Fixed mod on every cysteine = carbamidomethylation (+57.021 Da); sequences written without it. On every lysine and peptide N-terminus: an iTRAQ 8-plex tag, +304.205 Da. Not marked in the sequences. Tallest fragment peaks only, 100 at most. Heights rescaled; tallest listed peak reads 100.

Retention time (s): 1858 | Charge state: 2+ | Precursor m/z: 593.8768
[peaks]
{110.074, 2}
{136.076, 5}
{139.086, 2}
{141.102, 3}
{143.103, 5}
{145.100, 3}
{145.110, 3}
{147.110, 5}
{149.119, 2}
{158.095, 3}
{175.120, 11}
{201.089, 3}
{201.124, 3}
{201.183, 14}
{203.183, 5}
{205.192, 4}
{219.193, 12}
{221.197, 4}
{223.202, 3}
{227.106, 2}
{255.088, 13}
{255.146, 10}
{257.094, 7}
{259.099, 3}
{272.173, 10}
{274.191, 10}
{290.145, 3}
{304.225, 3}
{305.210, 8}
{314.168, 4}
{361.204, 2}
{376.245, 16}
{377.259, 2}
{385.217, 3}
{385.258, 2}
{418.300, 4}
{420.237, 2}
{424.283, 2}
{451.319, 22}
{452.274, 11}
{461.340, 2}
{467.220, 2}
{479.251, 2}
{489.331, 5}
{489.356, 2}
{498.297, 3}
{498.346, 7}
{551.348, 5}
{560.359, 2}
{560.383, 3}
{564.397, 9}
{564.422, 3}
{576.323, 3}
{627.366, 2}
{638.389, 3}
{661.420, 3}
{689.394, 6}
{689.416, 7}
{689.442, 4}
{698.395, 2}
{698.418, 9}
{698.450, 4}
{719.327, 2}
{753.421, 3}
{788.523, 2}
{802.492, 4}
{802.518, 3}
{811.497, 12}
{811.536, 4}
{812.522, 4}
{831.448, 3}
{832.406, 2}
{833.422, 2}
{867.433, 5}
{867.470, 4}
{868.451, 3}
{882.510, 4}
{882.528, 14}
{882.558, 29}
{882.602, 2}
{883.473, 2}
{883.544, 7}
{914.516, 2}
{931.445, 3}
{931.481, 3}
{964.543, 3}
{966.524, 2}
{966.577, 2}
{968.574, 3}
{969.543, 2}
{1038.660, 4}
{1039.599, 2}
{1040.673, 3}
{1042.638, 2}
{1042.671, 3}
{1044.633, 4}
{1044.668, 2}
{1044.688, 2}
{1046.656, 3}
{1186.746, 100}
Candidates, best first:
1) AIAELIPR	low, 50%
2) AIAEIIPR	low, 50%
The I/L forms fit the peaks equally well.
Ions assigned (first sequence): parent (1186.75), b1 (376.25), y7 (811.50), y1 (175.12), y2-NH3 (255.15), y2 (272.17), y6 (698.42), tag ion (305.21), b4 (689.42), y4 (498.35), b2 (489.33), b5 (802.49), y1-NH3 (158.10), a4 (661.42), a2 (461.34), y3 (385.26)

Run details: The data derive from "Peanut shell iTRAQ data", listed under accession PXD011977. The sample derives from Arachis hypogaea. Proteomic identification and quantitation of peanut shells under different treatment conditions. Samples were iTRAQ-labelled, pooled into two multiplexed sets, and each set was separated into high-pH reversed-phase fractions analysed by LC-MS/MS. Recorded for this sample: run type: fraction series; material: shell; extract: high-pH reversed-phase peptide fraction; itraq channels: mixed treatment conditions. The digesting enzyme was trypsin. Mass spectrometer: TripleTOF 5600.